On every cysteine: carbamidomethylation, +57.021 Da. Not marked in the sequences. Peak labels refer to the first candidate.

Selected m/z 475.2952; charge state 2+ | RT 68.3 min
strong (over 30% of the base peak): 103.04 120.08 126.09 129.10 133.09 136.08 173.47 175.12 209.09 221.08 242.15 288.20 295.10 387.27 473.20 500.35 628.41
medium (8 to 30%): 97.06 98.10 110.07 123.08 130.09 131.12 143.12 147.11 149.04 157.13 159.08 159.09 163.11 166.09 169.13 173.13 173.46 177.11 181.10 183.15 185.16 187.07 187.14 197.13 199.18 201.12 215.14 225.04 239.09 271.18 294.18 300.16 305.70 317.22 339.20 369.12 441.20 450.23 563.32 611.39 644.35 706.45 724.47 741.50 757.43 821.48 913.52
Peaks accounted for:
y1 +R 175.12
y2 +L 288.20
y3 +V 387.27
y4 +L 500.35
y5 +Q 628.41
y6 +L 741.50
b2 +[Gln->pyro-Glu]-QP 209.09
b4 +LQ 450.23
b5 +L 563.32
y2-NH3 271.18
y5-NH3 611.39
y6-NH3 724.47
a2 181.10
a3 294.18
int PLQ 339.20
Proposed peptide: [Gln->pyro-Glu]-QPLQLVLR [35%]; or [Gln->pyro-Glu]-QPLQIVLR [30%]; or [Gln->pyro-Glu]-QPLQLVIR [30%]
These differ only by I and L, which have the same mass.
Measured neutral mass: 948.576 Da

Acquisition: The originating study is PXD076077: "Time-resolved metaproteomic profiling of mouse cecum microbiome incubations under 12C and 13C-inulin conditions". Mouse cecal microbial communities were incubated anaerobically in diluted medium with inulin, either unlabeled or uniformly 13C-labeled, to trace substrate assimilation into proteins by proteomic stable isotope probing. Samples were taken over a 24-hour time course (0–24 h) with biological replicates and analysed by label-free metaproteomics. Digestion was done with trypsin. Fragmentation by HCD; spectra measured on Orbitrap Fusion.